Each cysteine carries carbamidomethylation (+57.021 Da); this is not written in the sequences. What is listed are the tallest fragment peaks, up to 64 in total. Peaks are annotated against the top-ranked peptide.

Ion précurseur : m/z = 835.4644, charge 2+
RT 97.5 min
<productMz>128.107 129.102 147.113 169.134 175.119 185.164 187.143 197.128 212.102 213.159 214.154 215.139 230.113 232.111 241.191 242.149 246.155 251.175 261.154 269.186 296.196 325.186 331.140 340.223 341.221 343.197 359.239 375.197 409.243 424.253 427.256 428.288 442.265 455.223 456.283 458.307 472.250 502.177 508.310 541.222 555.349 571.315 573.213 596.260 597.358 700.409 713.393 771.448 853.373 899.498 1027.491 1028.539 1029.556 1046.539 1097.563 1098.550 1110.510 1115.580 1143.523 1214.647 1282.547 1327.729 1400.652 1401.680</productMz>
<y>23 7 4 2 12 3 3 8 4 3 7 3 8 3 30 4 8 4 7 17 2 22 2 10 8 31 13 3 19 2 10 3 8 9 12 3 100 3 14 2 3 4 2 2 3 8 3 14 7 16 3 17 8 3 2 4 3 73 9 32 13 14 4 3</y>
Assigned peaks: 1115.580 is y10 | 1214.647 is y11 | 343.197 is b3 | 325.186 is b3-H2O | 1028.539 is y9 | 771.448 is y7 | 1327.729 is y12 | 359.239 is y3 | 456.283 is b4 | 175.119 is y1 | 442.265 is int(TQLV) | 230.113 is int(TQ) | 700.409 is y6 | 197.128 is b2-H2O | 246.155 is y2 | 214.154 is int(QL-CO) | 242.149 is int(QL) | 1098.550 is y10-NH3 | 212.102 is int(TQ-H2O) | 185.164 is int(LV-CO) | 458.307 is y4 | 213.159 is int(LV) | 555.349 is b5 | 187.143 is a2 | 215.139 is b2 | 428.288 is a4 | 1097.563 is y10-H2O
Proposed peptide: ITQLVSEQANQVLAR (confidence 99%)
Elemental formula: C71H124N22O24 | Precursor mass error: -1.0 ppm | Matched intensity: 47% | Backbone bonds with an ion: 11 of 14 | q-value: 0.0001 | Organism: Mus musculus | Order not fixed by the main ion series: I1-T2, E7-Q8, N10-Q11

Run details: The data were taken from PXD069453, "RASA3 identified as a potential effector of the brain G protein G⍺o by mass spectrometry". Species sampled: Mus musculus. Conditions of this sample: material: whole brain lysate immunoprecipitate; treatment: anti-Gαo IP, GDP; dose: 100 µM nucleotide; extract: gel plug in-gel tryptic digest. Cleaved with trypsin. Acquisition was done on Q Exactive Plus.